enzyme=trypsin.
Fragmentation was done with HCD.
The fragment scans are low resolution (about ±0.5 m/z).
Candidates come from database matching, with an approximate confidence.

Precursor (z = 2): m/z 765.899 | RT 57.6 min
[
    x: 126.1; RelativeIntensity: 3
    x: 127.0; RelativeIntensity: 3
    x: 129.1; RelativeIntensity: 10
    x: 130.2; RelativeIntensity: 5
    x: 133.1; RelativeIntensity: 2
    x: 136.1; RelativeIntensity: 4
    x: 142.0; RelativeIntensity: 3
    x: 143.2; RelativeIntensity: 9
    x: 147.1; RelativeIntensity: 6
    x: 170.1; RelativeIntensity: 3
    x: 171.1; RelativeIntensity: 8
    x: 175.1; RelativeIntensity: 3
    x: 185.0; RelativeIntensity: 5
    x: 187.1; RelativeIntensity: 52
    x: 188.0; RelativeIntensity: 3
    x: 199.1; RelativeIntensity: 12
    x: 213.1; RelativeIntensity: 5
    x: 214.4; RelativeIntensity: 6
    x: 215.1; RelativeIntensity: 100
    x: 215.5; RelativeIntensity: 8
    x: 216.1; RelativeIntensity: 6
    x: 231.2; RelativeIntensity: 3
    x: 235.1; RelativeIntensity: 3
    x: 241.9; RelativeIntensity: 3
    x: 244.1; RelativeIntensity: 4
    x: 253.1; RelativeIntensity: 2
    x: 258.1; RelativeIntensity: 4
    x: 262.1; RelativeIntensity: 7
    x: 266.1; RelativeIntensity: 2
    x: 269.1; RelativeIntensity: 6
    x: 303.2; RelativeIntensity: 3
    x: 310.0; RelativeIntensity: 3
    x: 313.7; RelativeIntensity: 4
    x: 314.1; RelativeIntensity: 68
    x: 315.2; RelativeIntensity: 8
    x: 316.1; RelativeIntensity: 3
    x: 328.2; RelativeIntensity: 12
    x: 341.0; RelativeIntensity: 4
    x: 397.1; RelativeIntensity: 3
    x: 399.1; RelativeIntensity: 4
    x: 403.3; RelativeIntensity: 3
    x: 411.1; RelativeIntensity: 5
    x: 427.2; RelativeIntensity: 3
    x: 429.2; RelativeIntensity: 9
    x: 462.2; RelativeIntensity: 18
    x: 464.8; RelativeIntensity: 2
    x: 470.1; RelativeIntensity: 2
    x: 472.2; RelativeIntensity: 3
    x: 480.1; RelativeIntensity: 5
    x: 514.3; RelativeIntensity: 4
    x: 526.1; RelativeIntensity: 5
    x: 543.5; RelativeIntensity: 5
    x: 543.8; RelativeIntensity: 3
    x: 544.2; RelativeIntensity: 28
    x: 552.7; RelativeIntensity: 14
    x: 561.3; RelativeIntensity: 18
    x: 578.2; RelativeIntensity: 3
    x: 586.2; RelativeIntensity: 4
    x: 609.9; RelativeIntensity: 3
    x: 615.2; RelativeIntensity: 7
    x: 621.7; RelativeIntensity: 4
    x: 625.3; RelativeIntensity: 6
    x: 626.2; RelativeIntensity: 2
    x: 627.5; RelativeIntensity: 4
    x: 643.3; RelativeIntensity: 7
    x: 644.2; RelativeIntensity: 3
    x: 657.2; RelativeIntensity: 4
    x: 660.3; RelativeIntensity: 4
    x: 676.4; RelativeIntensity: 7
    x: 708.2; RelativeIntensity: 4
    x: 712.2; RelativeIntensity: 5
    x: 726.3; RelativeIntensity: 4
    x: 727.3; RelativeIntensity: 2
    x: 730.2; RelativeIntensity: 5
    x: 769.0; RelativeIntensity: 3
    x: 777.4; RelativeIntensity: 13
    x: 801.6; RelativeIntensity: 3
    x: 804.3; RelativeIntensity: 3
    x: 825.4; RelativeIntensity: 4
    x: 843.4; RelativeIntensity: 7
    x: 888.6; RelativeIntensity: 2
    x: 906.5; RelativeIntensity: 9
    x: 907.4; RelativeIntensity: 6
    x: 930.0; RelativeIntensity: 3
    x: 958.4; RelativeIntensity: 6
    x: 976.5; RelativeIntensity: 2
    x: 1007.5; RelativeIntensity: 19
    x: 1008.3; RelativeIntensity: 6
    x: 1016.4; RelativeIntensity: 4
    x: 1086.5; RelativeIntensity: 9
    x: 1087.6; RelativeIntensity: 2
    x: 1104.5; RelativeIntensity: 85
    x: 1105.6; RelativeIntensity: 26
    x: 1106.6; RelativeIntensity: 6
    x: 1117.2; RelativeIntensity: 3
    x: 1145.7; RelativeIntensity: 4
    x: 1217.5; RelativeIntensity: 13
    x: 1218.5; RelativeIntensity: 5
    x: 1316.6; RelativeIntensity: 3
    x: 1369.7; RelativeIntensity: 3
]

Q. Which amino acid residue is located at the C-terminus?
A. K, that is, lysine.

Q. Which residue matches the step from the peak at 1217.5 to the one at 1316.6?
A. Gap: 99.1 | Match: valine (V) | Residue mass: 99.1

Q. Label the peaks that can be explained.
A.
b2: 215.1
y10: 1104.5
b3: 314.1
a2: 187.1
y5-NH3: 544.2
y10 13C: 1105.6
y9: 1007.5
y5: 561.3
y4: 462.2
y10++: 552.7
y7: 777.4
y11: 1217.5
y1-H2O: 129.1
y10-H2O: 1086.5
y8: 906.5
y6: 676.4
y2: 262.1
b6: 625.3
y1: 147.1
y9 13C: 1008.3
y11 13C: 1218.5
y2-H2O: 244.1
b4: 427.2
y12: 1316.6
b6 13C: 626.2

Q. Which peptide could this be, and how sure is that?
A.
  DVVLPTETDVSLDK 0.99

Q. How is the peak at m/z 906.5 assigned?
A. The m/z 906.5 peak is y8, meaning the last 8 residues (ETDVSLDK), charge 1+.

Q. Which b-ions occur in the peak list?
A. b2, b3, b4 and b6.

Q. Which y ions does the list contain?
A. y1, y2, y4, y5, y6, y7, y8, y9, y10, y11 and y12.

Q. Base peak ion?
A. The signal at m/z 215.1 is annotated b2: the first 2 residues (DV), charge 1+.